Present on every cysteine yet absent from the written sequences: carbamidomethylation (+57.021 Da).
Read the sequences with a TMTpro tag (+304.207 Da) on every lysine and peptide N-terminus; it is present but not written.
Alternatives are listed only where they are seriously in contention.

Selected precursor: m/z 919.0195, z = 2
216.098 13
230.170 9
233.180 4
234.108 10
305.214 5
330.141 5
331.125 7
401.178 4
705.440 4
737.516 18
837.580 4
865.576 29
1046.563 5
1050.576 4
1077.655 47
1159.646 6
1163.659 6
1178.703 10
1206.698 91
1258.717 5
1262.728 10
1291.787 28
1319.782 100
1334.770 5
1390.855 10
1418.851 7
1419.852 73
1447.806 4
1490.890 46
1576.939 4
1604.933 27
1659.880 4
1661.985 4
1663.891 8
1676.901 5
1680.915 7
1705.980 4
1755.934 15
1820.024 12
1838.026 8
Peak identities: y2-H2O = 216.098, y2 = 234.108, whole tag = 305.214, y3-H2O = 330.141, y3-NH3 = 331.125, y4-H2O = 401.178, b1 = 737.516, a2 = 837.580, b2 = 865.576, b4 = 1077.655, a5 = 1178.703, b5 = 1206.698, a6 = 1291.787, b6 = 1319.782, a7 = 1390.855, b7 = 1418.851
Plausible peptides:
  KQPDEIVANTN 99%
Modified residues: only the fixed ones | Chemical formula: C67[13C]14H135N17[15N]4O26 | Error: +0.3 ppm | Share of listed intensity explained: 58% | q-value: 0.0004 | Precursor neutral mass: 1836.024 Da

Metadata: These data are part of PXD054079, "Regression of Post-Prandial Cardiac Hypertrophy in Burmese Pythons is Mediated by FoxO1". Material from Python bivittatus was analysed. Experimental condition: material: heart ventricle tissue; mixed: pooled feeding timepoints (TMT multiplex). Digestion was done with trypsin. Spectrometer: Q Exactive HF-X. These are deconvoluted peaks, so an ion of higher charge, the precursor included, can appear at its 1+ m/z.